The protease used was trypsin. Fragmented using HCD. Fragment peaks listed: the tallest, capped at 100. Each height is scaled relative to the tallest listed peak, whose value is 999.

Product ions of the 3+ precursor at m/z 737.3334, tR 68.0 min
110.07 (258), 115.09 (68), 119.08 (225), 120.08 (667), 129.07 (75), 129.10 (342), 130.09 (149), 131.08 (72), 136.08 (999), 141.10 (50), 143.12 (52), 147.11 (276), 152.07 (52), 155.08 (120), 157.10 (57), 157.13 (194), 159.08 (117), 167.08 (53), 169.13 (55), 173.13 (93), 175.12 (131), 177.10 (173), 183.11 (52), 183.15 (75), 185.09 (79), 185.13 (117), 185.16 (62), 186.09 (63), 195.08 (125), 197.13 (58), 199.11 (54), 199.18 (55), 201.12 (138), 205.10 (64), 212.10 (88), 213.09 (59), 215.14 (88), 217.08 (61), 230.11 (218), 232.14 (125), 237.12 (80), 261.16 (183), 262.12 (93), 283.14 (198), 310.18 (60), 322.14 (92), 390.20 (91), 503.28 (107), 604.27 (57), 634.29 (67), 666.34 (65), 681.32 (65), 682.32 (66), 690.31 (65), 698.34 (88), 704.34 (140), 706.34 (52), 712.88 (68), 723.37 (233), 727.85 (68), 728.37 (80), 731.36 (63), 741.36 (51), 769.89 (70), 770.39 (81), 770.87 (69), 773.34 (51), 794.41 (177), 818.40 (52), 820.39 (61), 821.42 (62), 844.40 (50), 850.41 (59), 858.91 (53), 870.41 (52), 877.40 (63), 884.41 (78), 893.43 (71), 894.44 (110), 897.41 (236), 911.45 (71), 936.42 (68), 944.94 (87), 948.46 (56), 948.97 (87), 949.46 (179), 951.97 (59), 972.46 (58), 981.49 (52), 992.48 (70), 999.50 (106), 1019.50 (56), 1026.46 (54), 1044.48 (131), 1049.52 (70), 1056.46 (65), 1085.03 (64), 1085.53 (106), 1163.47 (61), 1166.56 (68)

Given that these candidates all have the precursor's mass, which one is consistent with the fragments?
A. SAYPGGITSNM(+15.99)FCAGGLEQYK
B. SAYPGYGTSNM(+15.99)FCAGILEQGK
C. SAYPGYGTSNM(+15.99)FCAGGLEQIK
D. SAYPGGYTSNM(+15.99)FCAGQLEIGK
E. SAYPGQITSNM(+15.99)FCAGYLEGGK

(E)
Per candidate, the matched b and y ions number 8 for A, 5 for B, 5 for C, 5 for D and 16 for E.

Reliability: fairly confident, 85%
Alternatives: SAYP(+15.99)GQITSNMFCAGYLEGGK (doubtful, 15%)
Fragment assignments under the best match: 120.08 is imm F, 129.10 is y1-H2O, 130.09 is y1-NH3, 131.08 is y3++, 136.08 is imm Y, 147.11 is y1, 159.08 is b2, 261.16 is y3, 283.14 is internal PGQ, 322.14 is b3, 390.20 is y4, 503.28 is y5, 604.27 is b6, 666.34 is y6, 706.34 is y7-NH3, 723.37 is y7, 794.41 is y8, 818.40 is b8, 858.91 is y16-H2O++, 897.41 is y9, 936.42 is y18-NH3++, 944.94 is y18++, 1026.46 is y19++, 1044.48 is y10